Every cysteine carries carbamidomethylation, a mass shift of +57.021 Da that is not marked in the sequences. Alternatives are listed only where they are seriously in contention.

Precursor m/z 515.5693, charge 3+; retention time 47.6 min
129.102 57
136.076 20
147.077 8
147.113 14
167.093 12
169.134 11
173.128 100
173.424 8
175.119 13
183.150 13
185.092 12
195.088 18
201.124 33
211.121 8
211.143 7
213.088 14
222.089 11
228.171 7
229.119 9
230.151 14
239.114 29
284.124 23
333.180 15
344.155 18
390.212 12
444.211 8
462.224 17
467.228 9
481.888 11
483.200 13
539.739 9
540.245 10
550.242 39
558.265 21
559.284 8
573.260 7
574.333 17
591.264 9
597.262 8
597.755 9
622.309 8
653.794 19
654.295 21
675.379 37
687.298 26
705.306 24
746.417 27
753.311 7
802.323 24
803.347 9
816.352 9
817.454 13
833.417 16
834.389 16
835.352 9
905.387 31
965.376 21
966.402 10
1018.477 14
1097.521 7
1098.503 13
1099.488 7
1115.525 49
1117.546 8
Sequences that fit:
1. THLDIYDHCQSR, very strong, 99%
Formula: C64H97N21O22S | Intensity explained: 28% | Cleavages seen: 10 of 11 | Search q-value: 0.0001 | Protein match: Tonsoku-like protein (TONSL, Q96HA7) | Species: Homo sapiens | Observed mass: 1543.686 Da
Assigned peaks: imm Y at 136.08, y1 at 175.12, a2 at 211.12, b2 at 239.11, y5²⁺ at 344.16, y3 at 390.21, b4 at 467.23, y11³⁺ at 481.89, y7²⁺ at 483.20, y8²⁺ at 539.74, y8²⁺ 13C at 540.25, y4 at 550.24, y9²⁺ at 597.26, y10²⁺ at 653.79, y10²⁺ 13C at 654.30, y5 at 687.30, y6 at 802.32, y7 at 965.38

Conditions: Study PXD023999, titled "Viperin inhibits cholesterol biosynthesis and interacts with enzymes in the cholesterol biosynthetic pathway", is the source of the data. The sample comes from Homo sapiens. The sample: strain: HEK293T; material: cells; genotype: 3x-FLAG-viperin overexpression; treatment: anti-FLAG pull-down; extract: anti-FLAG immunoprecipitation. Proteins were digested with trypsin. Fragmentation: HCD; instrument: Orbitrap Fusion.